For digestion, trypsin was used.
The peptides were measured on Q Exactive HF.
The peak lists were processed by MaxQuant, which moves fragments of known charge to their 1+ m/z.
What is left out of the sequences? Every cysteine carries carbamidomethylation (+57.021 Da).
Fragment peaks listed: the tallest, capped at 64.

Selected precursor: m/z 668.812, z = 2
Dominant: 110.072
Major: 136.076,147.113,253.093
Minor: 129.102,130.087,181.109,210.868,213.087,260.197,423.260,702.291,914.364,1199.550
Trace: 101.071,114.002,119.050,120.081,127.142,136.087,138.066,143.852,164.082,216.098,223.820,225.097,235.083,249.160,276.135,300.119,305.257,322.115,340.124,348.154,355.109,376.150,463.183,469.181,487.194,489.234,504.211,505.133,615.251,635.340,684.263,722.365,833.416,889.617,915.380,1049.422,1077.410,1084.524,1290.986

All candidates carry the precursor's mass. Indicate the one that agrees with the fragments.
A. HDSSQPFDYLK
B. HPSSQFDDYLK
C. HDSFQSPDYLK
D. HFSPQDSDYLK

Answer: C, HDSFQSPDYLK. Matched b and y ions: 9 for A, 6 for B, 13 for C and 6 for D.

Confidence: 0.99
Marked peaks: y1 +K (147.113), y2 +L (260.197), y3 +Y (423.260), y5 +PD (635.340), y6 +S (722.365), y9 +SFQ (1084.524), y10 +D (1199.550), b2 +HD (253.093), b3 +S (340.124), b4 +F (487.194), b5 +Q (615.251), b6 +S (702.291), b8 +PD (914.364), y1-H2O (129.102), y1-NH3 (130.087), b2-H2O (235.083), b3-H2O (322.115), b4-H2O (469.181), a2 (225.097), internal PD (213.087), internal QS (216.098), internal FQ (276.135), internal SPD (300.119), internal PDY (376.150), internal SPDY (463.183), internal PDYL (489.234), immonium Q (101.071), immonium H (110.072), immonium F (120.081), immonium Y (136.076)